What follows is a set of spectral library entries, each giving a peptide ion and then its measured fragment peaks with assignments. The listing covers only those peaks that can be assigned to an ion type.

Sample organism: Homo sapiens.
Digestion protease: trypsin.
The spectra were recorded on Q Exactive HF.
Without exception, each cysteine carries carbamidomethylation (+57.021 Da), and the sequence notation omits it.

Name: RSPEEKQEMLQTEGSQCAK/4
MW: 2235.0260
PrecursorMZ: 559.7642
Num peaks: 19
101.071 35 imm(Q)
102.056 11 imm(E)
104.053 11 imm(M)
129.102 43 y_1-H2O+
130.086 10 y_1-NH3+
147.113 14 y_1+
244.140 13 b_2+
258.109 9 internal QE
378.182 31 y_3+
419.213 11 b_7-H2O++
419.712 12 b_7-NH3++
428.220 13 b_7++
470.233 21 b_4+
492.739 65 b_8++
599.275 41 b_5+
614.801 15 b_10++
650.296 100 y_6+
727.373 14 b_6+
880.383 43 y_8+
Match confidence: 99%

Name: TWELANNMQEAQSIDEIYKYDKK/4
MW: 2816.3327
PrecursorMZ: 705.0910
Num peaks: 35
101.071 33 imm(Q)
104.053 66 imm(M)
129.102 89 y_1-H2O+
130.086 13 y_1-NH3+
136.076 40 imm(Y)
147.112 37 y_1+
159.092 23 imm(W)
186.089 9 internal AN
200.103 11 internal AQ
229.092 9 internal NN
245.076 13 internal DE
258.108 10 internal QE
260.139 82 a_2+
275.207 71 y_2+
288.134 100 b_2+
329.145 11 internal QEA
358.157 9 internal IDE
417.175 46 b_3+
530.259 26 b_4+
553.296 32 y_4+
601.298 26 b_5+
681.391 28 y_5+
701.363 29 y_11++
715.336 10 b_6+
756.886 13 y_12-NH3++
800.912 27 y_13++
829.376 29 b_7+
844.451 38 y_6+
856.927 11 y_14-NH3++
865.439 22 y_14++
920.945 29 y_15-NH3++
957.539 10 y_7+
1086.584 9 y_8+
1201.612 44 y_9+
1401.703 11 y_11+
Match confidence: 99%